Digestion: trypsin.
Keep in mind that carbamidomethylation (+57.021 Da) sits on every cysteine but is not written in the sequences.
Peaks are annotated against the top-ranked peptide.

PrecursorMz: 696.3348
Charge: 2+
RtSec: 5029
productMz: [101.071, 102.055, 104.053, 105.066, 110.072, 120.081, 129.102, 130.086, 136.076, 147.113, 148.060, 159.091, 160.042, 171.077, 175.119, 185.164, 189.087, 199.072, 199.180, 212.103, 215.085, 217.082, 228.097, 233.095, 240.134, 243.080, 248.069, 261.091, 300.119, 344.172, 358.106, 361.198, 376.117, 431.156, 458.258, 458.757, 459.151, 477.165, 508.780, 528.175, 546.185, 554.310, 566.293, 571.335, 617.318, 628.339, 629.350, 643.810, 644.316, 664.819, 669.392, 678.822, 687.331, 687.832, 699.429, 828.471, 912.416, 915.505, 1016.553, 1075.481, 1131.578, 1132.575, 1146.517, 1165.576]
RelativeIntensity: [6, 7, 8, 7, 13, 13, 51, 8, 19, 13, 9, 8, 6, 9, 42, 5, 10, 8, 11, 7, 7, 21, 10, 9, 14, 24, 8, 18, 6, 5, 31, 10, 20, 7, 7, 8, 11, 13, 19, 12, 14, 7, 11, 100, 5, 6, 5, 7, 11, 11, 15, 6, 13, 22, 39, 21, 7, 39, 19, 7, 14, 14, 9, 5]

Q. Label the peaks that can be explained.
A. E immonium at 102.055; M immonium at 104.053; W immonium at 159.091; b1 at 160.042; internal TS-H2O at 171.077; y1 at 175.119; internal TS at 189.087; internal TD-H2O at 199.072; internal TD at 217.082; a2 at 233.095; b2-H2O at 243.080; b2 at 261.091; y2-NH3 at 344.172; b3-H2O at 358.106; y2 at 361.198; b3 at 376.117; y7++ at 458.258; b4-H2O at 459.151; b4 at 477.165; y8++ at 508.780; b5-H2O at 546.185; y4-NH3 at 554.310; y9++ at 566.293; y4 at 571.335; p-H2O++ at 687.331; y5 at 699.429; y6 at 828.471; y7 at 915.505; y8 at 1016.553; y9 at 1131.578; y9 isotope at 1132.575

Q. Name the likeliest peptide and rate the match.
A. [+27.9949]-MTDTSEKPLWR, probability 85%; something unlisted, probability 15%

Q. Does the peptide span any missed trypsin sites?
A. It has none.

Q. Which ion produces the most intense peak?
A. Ion y4 is the peak at m/z 571.335: the last 4 residues (PLWR), charge 1+.